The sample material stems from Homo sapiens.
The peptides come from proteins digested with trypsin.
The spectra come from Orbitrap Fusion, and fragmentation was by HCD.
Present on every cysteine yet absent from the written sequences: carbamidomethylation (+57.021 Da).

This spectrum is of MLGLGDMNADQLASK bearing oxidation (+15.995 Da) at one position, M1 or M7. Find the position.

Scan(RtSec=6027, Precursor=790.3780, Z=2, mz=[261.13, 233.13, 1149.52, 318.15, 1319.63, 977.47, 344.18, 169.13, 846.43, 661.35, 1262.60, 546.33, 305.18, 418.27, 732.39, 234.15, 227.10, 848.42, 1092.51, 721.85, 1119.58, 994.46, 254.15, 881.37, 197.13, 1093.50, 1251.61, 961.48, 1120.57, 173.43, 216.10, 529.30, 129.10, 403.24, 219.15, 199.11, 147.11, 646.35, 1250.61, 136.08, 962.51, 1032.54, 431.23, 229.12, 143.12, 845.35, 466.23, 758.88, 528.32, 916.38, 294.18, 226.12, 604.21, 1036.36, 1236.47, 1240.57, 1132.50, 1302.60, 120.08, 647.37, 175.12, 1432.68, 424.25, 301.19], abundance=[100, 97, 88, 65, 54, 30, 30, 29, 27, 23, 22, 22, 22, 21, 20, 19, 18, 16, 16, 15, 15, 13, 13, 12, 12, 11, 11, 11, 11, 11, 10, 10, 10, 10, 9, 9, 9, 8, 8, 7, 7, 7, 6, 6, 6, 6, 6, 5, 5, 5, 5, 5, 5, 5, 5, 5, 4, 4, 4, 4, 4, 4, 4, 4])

The modification is on M1: M(ox)LGLGDMNADQLASK. Evidence: b2 at 261.13, b3 at 318.15 and y11 at 1149.52. Fits M1. Does not fit M7.

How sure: 99%
Peak identities:
147.11 y1
234.15 y2
305.18 y3
418.27 y4
546.33 y5
661.35 y6
732.39 y7
846.43 y8
977.47 y9
1092.51 y10
1149.52 y11
1262.60 y12
1319.63 y13
261.13 b2
318.15 b3
431.23 b4
129.10 y1-H2O
528.32 y5-H2O
529.30 y5-NH3
1132.50 y11-NH3
1302.60 y13-NH3
197.13 b2-CH4SO
254.15 b3-CH4SO
233.13 a2
403.24 a4